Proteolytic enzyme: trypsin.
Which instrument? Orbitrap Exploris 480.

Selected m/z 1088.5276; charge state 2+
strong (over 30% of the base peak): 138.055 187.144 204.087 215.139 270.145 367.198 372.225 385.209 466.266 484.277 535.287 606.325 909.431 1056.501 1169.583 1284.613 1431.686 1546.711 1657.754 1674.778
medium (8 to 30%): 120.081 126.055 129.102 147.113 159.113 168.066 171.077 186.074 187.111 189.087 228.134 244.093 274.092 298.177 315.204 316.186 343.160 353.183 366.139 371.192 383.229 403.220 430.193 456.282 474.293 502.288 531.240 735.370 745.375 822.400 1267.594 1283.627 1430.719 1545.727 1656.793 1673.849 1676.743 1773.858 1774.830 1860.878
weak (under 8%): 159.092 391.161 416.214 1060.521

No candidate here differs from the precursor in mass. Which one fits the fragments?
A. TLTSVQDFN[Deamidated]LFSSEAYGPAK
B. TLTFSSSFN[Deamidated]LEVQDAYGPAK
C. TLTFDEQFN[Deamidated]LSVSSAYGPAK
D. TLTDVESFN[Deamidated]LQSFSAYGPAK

The answer is A, TLTSVQDFN[Deamidated]LFSSEAYGPAK. Compare the matched b and y ions: 20 for A, 8 for B, 9 for C and 10 for D.

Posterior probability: 0.99
Annotated peaks:
120.081: immonium F
129.102: y1-H2O+
147.113: y1+
171.077: internal TS-H2O
187.144: a2+
189.087: internal TS
215.139: b2+
228.134: internal VQ
244.093: internal QD
298.177: b3-H2O+
315.204: y3+
316.186: b3+
343.160: internal VQD
372.225: y4+
385.209: b4-H2O+
391.161: internal QDF
403.220: b4+
416.214: internal TSVQ
430.193: internal SVQD
474.293: a5+
484.277: b5-H2O+
502.288: b5+
535.287: y5+
606.325: y6+
735.370: y7+
745.375: b7+
822.400: y8+
909.431: y9+
1056.501: y10+
1169.583: y11+
1267.594: y12-NH3+
1284.613: y12+
1431.686: y13+
1546.711: y14+
1657.754: y15-NH3+
1674.778: y15+
1860.878: y17+